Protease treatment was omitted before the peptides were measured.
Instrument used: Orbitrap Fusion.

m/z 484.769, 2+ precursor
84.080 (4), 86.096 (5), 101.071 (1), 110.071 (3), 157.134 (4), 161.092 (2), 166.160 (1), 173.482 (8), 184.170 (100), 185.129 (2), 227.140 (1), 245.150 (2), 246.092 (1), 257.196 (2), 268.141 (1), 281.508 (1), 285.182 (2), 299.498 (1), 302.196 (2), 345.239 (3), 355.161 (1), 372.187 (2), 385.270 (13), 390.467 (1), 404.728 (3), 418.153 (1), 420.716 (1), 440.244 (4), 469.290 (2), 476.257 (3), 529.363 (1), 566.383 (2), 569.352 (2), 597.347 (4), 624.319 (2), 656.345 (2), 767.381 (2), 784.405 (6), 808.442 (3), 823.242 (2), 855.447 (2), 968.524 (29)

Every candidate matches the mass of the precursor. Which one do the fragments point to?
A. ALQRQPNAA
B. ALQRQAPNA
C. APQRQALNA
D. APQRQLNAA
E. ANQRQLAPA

A
b and y ions matched to peaks: 10 for A, 7 for B, 1 for C, 4 for D and 1 for E.

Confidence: almost certain
Ions assigned: 86.096 [imm. L/I], 101.071 [imm. Q], 157.134 [a2], 161.092 [y2], 185.129 [b2], 355.161 [y4-NH3], 372.187 [y4], 404.728 [b7^2], 440.244 [b8^2], 469.290 [b4], 476.257 [precursor-NH3^2], 569.352 [a5], 597.347 [b5], 656.345 [y6], 767.381 [y7-NH3], 784.405 [y7], 808.442 [b7], 968.524 [precursor]